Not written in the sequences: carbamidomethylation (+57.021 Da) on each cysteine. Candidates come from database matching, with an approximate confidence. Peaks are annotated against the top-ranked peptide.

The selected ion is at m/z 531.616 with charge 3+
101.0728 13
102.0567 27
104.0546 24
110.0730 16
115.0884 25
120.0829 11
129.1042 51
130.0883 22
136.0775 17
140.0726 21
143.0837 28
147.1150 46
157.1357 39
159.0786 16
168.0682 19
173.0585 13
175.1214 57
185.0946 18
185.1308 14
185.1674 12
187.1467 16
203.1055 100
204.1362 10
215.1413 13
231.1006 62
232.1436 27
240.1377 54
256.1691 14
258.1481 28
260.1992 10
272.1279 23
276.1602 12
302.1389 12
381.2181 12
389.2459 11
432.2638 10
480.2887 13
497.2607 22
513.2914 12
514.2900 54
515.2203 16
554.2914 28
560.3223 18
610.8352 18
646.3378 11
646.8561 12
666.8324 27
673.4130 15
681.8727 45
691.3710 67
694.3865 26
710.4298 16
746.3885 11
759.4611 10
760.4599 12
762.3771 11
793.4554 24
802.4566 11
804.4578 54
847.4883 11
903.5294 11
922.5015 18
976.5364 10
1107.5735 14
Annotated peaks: y1 +K = 147.1150, y2 +E = 276.1602, y3 +L = 389.2459, y6 +HAL = 710.4298, y7 +H = 847.4883, y8 +E = 976.5364, y9 +M = 1107.5735, y9²⁺ = 554.2914, y10²⁺ +I = 610.8352, y12²⁺ +AA = 681.8727, y13²⁺ +E = 746.3885, b2 +TE = 231.1006, b3 +A = 302.1389, y1-H2O = 129.1042, y1-NH3 = 130.0883, y2-H2O = 258.1481, a2 = 203.1055, internal AAI = 256.1691, internal EAA = 272.1279, imm(E) = 102.0567, imm(M) = 104.0546, imm(H) = 110.0730
Peptide matches:
1. TEAAIMEHHALLEK (confidence 99%)
Modified residues: none
Calculated mass: 1591.8028 Da
Matched intensity: 40%
Bonds covered: 11 of 13
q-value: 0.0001
Protein's organism: Carnobacterium maltaromaticum
Residues the ladder does not order: H9-L11

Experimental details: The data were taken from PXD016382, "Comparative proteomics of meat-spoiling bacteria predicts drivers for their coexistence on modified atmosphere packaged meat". Conditions of this sample: material: bacterial cells; medium: meat simulation medium; time: exponential growth phase. Protein cleavage by trypsin. Fragmentation by HCD; spectra measured on Q Exactive HF-X.